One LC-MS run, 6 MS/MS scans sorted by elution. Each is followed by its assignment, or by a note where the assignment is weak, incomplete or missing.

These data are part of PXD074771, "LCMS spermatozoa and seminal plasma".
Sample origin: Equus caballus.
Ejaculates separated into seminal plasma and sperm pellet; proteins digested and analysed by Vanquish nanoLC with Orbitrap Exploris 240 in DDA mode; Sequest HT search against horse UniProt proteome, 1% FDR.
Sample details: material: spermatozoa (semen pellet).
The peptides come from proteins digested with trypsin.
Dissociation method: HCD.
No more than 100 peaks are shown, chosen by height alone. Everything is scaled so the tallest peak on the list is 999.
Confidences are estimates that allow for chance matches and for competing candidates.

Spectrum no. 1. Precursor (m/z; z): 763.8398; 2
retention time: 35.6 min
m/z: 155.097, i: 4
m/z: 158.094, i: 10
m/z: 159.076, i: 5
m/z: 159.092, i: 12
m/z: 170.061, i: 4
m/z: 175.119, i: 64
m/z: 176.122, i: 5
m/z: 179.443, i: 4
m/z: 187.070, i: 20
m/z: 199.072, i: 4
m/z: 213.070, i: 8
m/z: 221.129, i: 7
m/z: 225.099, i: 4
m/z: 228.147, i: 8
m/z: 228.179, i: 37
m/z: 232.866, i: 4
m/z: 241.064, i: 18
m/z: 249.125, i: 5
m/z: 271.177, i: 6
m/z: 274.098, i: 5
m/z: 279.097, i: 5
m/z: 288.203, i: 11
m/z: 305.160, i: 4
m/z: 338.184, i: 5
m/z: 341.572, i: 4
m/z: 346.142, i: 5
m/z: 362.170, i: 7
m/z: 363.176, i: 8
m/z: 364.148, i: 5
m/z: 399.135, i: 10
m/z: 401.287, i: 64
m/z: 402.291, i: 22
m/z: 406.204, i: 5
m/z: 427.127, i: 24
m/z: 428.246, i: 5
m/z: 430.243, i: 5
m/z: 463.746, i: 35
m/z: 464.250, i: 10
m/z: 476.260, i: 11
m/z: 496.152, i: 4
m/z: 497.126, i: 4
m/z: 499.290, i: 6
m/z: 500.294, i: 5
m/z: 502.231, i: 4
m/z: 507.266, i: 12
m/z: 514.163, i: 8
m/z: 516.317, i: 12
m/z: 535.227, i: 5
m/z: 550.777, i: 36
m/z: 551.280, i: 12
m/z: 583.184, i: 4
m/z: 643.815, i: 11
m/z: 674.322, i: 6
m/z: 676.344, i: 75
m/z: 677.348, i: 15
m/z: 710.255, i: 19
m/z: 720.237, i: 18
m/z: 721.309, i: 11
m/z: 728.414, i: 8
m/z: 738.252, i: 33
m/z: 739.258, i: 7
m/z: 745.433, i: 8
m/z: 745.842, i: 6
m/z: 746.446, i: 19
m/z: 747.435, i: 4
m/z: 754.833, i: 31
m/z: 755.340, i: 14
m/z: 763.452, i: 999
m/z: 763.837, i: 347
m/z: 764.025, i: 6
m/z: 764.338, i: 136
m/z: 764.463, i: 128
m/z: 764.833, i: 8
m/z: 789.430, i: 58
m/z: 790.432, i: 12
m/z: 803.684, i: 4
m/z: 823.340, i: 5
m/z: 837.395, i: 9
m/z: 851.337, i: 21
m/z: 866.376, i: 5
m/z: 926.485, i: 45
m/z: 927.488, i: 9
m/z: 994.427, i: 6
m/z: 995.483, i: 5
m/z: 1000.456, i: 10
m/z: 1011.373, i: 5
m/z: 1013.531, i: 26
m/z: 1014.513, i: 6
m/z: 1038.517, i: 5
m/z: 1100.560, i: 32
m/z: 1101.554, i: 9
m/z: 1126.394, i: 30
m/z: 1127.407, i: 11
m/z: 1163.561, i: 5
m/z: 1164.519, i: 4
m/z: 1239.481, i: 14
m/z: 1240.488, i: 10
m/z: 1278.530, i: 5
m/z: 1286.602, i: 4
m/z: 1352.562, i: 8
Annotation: y1-NH3 158.094, int GE-CO 159.076, y1 175.119, y1 isotope 176.122, int GE 187.070, a2 213.070, int SH 225.099, b2 241.064, y2-NH3 271.177, y2 288.203, int SHI 338.184, a4 399.135, y3 401.287, y3 isotope 402.291, b4 427.127, y7++ 463.746, y7++ isotope 464.250, b5-H2O 496.152, y4-NH3 499.290, int IC(cam)DL 502.231, y8++ 507.266, b5 514.163, y4 516.317, y9++ 550.777, y9++ isotope 551.280, b6-H2O 583.184, y11++ 643.815, y5 676.344, y5 isotope 677.348, a7 710.255, b7-H2O 720.237, b7 738.252, b7 isotope 739.258, precursor-H2O++ 754.833, precursor-H2O++ isotope 755.340, precursor++ 763.837, precursor++ isotope 764.338, precursor++ 2nd isotope 764.833, y6 789.430, y6 isotope 790.432, a8 823.340, b8 851.337, y7 926.485, y7 isotope 927.488, b9 1011.373, y8 1013.531, y9 1100.560, y9 isotope 1101.554, b10 1126.394, b10 isotope 1127.407, b11 1239.481, b11 isotope 1240.488, y11 1286.602, b12 1352.562
Assignment: C(pyrocam)PGESSHIC(cam)DLIR
Probability correct: 0.75

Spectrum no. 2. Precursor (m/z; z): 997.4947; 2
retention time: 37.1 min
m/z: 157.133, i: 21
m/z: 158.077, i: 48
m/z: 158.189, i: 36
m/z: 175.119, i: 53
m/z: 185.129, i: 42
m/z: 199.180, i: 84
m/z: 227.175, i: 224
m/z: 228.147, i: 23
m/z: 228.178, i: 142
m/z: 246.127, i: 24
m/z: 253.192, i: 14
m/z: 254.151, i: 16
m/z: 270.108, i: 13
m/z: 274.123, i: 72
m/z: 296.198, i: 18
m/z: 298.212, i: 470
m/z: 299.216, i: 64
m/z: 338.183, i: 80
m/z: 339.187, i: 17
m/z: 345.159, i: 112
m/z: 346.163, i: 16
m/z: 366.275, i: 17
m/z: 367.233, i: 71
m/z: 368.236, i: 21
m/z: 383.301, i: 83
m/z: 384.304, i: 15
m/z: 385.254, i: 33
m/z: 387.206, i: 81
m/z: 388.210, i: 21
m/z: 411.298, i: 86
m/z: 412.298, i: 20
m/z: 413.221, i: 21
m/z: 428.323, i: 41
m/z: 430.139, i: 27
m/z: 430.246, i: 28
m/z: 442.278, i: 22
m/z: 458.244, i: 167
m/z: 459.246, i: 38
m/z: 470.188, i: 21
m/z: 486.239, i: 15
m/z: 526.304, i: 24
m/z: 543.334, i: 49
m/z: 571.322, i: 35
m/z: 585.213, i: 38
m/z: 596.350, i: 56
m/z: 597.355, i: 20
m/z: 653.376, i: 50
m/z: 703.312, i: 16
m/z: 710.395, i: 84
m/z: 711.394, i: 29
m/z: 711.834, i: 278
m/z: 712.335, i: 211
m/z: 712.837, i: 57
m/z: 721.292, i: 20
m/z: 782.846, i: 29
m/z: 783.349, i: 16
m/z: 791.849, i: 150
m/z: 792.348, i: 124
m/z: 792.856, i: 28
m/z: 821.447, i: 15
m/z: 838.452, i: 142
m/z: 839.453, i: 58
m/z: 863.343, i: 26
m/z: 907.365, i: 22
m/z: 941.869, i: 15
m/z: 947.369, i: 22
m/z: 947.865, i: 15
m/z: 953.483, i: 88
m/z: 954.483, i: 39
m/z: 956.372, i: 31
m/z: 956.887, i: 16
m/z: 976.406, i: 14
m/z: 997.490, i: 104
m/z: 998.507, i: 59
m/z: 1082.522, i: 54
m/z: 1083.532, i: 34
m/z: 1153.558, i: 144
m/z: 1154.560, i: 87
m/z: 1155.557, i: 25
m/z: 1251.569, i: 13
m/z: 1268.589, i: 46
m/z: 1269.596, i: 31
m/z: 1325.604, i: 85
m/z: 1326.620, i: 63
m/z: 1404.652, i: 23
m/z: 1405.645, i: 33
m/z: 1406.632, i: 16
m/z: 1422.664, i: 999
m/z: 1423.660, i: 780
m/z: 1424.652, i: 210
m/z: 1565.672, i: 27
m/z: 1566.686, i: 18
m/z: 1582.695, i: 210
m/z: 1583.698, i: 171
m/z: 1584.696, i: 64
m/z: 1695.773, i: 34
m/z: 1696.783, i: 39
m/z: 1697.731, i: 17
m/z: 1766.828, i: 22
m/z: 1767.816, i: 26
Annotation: int LA-CO 157.133, y1 175.119, int LA 185.129, a2 199.180, b2 227.175, int LC(cam)-CO 246.127, int PGD 270.108, int LC(cam) 274.123, b3 298.212, b3 isotope 299.216, int ALC(cam) 345.159, int ALC(cam) isotope 346.163, a4 383.301, a4 isotope 384.304, y3 385.254, b4 411.298, b4 isotope 412.298, int C(cam)PGD 430.139, y4 442.278, int LALC(cam) 458.244, int LALC(cam) isotope 459.246, int PGDAE 470.188, a5 543.334, b5 571.322, int PGDAED 585.213, y6 596.350, y6 isotope 597.355, y7 653.376, y15-NH3++ 703.312, y8 710.395, y8 isotope 711.394, y15++ 711.834, y15++ isotope 712.335, y15++ 2nd isotope 712.837, y16-H2O++ 782.846, y16-H2O++ isotope 783.349, y16++ 791.849, y16++ isotope 792.348, y16++ 2nd isotope 792.856, y9 838.452, y9 isotope 839.453, y10 953.483, y10 isotope 954.483, y11 1082.522, y11 isotope 1083.532, y12 1153.558, y12 isotope 1154.560, y12 2nd isotope 1155.557, y13-NH3 1251.569, y13 1268.589, y13 isotope 1269.596, y14 1325.604, y15-H2O 1404.652, y15-NH3 1405.645, y15 1422.664, y15 isotope 1423.660, y15 2nd isotope 1424.652, y16-NH3 1565.672, y16-NH3 isotope 1566.686, y16 1582.695, y16 isotope 1583.698, y16 2nd isotope 1584.696, y17 1695.773, y17 isotope 1696.783, y18 1766.828
Assignment: LLALC(cam)PGDAEDQGGPGGPLR with an M+1 precursor
Probability correct: 0.99

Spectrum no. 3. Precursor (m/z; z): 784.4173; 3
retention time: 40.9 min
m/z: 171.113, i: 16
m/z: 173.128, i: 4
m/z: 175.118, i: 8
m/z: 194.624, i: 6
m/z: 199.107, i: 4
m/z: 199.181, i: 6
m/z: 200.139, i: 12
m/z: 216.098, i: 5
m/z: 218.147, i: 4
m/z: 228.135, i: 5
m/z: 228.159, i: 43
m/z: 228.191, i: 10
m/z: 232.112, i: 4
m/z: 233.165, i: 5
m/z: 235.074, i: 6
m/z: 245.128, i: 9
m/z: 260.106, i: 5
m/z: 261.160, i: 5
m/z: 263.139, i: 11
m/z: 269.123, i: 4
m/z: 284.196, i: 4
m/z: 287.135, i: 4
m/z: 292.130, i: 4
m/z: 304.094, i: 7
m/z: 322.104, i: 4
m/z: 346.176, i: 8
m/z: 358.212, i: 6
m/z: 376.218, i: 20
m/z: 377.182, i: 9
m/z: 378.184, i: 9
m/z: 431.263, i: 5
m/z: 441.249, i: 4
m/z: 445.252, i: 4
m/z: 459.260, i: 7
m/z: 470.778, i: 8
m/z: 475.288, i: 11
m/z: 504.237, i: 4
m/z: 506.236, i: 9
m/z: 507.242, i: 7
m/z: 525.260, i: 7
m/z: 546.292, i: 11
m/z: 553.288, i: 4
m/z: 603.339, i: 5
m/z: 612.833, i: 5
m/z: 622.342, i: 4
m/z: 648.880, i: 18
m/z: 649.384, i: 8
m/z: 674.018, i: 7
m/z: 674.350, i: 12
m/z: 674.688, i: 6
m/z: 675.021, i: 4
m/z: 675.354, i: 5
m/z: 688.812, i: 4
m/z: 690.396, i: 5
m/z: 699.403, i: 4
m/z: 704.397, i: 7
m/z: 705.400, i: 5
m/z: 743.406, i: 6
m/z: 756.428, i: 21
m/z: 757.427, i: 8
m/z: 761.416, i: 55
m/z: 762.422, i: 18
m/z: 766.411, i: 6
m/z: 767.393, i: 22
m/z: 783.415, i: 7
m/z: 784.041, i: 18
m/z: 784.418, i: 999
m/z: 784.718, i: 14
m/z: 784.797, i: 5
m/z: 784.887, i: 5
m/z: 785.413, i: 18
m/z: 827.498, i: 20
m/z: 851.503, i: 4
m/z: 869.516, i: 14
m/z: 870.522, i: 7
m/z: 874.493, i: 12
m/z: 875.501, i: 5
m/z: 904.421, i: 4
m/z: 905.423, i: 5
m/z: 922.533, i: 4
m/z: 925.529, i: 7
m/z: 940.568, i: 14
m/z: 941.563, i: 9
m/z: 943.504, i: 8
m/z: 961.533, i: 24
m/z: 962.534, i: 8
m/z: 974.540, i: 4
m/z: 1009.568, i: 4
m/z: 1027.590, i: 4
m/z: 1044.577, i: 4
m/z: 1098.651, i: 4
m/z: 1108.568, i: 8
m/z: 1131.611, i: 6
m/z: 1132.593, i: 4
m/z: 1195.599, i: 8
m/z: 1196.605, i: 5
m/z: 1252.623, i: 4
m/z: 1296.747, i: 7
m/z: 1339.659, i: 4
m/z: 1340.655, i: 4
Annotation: a2 171.113, b2 199.107, y2-H2O 200.139, y2 218.147, int ASQ-H2O 269.123, int ASQ 287.135, int SM(ox)S-H2O 304.094, int SM(ox)S 322.104, b3 346.176, y4-H2O 358.212, y4 376.218, a4 431.263, b4-H2O 441.249, b4 459.260, y5 475.288, b5 546.292, y6 603.339, y7 704.397, y7 isotope 705.400, y8-H2O 743.406, b7 756.428, b7 isotope 757.427, y8 761.416, y8 isotope 762.422, b8-H2O 851.503, b8 869.516, b8 isotope 870.522, y9 874.493, y9 isotope 875.501, b9-H2O 922.533, y10 961.533, y10 isotope 962.534, b10-H2O 1009.568, b10 1027.590, y11 1108.568, y12 1195.599, y12 isotope 1196.605
Assignment: TPFISPLLASQSM(ox)SIGTQVGTAK with an M+1 precursor
Probability correct: 0.99

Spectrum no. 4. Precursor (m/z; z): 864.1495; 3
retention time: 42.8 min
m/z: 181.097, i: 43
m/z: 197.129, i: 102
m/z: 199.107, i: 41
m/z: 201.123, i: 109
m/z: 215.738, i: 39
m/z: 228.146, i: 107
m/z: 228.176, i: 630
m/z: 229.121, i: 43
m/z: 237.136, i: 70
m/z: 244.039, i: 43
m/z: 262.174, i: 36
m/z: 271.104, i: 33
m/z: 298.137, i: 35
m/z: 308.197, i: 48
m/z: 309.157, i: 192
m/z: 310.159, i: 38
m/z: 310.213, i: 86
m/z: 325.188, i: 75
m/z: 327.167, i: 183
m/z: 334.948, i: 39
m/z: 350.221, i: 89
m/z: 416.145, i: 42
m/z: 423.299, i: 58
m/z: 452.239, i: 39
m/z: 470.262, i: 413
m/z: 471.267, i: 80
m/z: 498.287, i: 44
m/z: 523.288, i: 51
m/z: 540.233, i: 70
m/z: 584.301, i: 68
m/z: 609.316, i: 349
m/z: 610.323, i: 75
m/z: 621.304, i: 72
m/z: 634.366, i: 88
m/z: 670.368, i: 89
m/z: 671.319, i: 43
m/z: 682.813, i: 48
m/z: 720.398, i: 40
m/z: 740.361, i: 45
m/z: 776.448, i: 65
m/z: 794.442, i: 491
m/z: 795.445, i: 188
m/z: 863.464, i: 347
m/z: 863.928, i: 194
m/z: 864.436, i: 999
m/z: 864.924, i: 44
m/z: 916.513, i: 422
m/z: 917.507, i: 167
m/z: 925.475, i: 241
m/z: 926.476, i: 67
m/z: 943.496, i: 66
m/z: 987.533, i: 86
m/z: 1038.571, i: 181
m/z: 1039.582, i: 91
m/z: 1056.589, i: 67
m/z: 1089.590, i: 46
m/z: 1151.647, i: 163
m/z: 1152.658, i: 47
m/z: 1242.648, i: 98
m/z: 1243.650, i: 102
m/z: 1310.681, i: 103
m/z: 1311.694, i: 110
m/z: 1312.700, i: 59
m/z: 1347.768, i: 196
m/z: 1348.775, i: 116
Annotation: int PT-H2O 181.097, int PV 197.129, int PT 199.107, b2 237.136, int PPI 308.197, int NPP 309.157, int NPP isotope 310.159, int PVI 310.213, int QPV 325.188, int PTQ 327.167, b3 350.221, int PVIL 423.299, y4 470.262, y4 isotope 471.267, b9-H2O++ 498.287, int PTQPV 523.288, y5 584.301, b5 609.316, b5 isotope 610.323, b12++ 670.368, b14++ 776.448, y7 794.442, y7 isotope 795.445, b8 916.513, y8 925.475, y8 isotope 926.476, y9 1038.571, y9 isotope 1039.582, y10 1151.647, y10 isotope 1152.658, b11 1242.648, b11 isotope 1243.650, y12 1347.768, y12 isotope 1348.775
Assignment: VHLMQPPIPTQPVILMPLNPPEK with an M+1 precursor
Probability correct: 0.99

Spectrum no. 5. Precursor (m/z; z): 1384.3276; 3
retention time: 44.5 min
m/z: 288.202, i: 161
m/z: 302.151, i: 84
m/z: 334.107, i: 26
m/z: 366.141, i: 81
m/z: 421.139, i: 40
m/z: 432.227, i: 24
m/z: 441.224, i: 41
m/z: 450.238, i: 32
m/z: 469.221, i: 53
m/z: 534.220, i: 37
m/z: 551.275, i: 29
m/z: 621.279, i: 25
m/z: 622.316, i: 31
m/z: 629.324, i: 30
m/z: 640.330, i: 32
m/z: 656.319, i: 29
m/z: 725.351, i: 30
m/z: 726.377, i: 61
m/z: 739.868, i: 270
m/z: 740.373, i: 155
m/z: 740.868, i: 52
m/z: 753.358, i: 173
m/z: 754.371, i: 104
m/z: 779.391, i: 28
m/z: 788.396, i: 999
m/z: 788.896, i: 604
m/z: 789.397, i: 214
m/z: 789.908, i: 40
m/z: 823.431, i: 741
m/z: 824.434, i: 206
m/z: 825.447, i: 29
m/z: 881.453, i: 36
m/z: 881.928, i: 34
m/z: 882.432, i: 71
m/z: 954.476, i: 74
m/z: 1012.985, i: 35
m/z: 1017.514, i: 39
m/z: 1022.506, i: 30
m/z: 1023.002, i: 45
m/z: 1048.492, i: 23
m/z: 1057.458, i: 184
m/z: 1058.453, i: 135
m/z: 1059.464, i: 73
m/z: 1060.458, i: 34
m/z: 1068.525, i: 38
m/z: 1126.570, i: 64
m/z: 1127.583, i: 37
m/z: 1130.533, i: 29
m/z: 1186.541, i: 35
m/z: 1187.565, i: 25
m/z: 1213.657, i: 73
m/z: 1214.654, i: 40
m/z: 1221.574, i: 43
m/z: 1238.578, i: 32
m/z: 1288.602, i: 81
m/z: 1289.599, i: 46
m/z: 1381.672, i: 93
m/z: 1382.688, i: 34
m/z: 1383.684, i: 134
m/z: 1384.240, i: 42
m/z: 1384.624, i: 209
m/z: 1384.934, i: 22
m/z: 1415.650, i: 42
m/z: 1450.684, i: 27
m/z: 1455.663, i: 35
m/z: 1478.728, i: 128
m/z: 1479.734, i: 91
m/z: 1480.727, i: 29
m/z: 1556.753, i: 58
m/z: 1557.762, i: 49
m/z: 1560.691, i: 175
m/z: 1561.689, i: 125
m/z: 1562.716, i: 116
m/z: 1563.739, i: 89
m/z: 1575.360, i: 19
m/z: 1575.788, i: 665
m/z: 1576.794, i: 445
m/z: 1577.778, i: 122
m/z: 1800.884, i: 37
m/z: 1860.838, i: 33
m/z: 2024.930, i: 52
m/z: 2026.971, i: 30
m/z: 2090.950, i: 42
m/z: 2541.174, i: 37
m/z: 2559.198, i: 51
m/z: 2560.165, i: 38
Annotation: y2 288.202, int SMD 334.107, b4 421.139, int PPPSA 450.238, y8-NH3++ 469.221, b5 534.220, y5 629.324, y6 726.377, y14++ 739.868, y14++ isotope 740.373, y15-H2O++ 779.391, y15++ 788.396, y15++ isotope 788.896, y15++ 2nd isotope 789.397, y7 823.431, y7 isotope 824.434, y8 954.476, y19++ 1022.506, y19++ isotope 1023.002, y10 1126.570, y10 isotope 1127.583, y13 1381.672, b14 1415.650, y14 1478.728, y14 isotope 1479.734, y14 2nd isotope 1480.727, y15 1575.788, y15 isotope 1576.794, y19-NH3 2026.971
Assignment: SSMDLPPSGSTLNQW(ox)STAGATPNAWPPPSATAMPPPEDLR with an M+2 precursor
Probability correct: 0.65
Next best: SSMDLPPSGSTLNQWSTAGATPNAW(ox)PPPSATAMPPPEDLR with an M+2 precursor - 0.25
Too few site-determining ions to place the modification firmly.

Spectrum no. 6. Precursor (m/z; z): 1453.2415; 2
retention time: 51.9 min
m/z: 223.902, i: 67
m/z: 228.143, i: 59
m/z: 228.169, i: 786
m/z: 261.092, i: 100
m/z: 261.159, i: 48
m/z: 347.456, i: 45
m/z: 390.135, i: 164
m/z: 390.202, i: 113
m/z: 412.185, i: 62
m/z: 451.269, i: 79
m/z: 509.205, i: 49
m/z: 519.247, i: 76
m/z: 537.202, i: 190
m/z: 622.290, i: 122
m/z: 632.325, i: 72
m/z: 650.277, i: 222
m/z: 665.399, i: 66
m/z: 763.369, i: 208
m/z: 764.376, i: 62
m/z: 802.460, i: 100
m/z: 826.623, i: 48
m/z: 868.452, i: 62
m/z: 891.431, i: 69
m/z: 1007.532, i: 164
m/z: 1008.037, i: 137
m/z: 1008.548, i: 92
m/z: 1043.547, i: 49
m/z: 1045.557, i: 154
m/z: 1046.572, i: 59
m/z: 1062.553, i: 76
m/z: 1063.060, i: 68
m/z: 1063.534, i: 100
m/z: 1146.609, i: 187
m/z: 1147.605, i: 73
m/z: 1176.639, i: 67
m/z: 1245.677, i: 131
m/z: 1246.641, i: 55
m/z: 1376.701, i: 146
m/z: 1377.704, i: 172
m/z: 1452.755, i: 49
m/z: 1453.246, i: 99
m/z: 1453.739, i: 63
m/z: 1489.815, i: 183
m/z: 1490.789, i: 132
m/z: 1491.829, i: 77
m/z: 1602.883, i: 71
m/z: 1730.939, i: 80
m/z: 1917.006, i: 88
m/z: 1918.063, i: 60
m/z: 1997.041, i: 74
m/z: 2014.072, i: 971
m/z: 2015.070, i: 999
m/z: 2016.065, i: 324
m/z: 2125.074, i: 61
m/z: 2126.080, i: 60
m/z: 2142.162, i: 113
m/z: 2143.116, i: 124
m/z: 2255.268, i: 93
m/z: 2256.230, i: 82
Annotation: b2 261.092, int FL 261.159, b3 390.135, int EFL 390.202, int QPGE 412.185, y3 451.269, a4 509.205, int EEFL 519.247, b4 537.202, a5 622.290, b5 650.277, y5 665.399, b6 763.369, b6 isotope 764.376, y6 802.460, b7 891.431, y17++ 1007.532, y17++ isotope 1008.037, y8 1045.557, y18-H2O++ 1062.553, y18-H2O++ isotope 1063.060, y9 1146.609, y9 isotope 1147.605, y10 1245.677, y11 1376.701, y11 isotope 1377.704, precursor++ 1452.755, precursor++ isotope 1453.246, precursor++ 2nd isotope 1453.739, y12 1489.815, y13 1602.883, y14 1730.939, y16 1917.006, y17-NH3 1997.041, y17 2014.072, y17 isotope 2015.070, y17 2nd isotope 2016.065, y18-NH3 2125.074, y18-NH3 isotope 2126.080
Assignment: MEEFLLQPGEQILMVTGWHTLYLR with an M+1 precursor
Probability correct: 0.99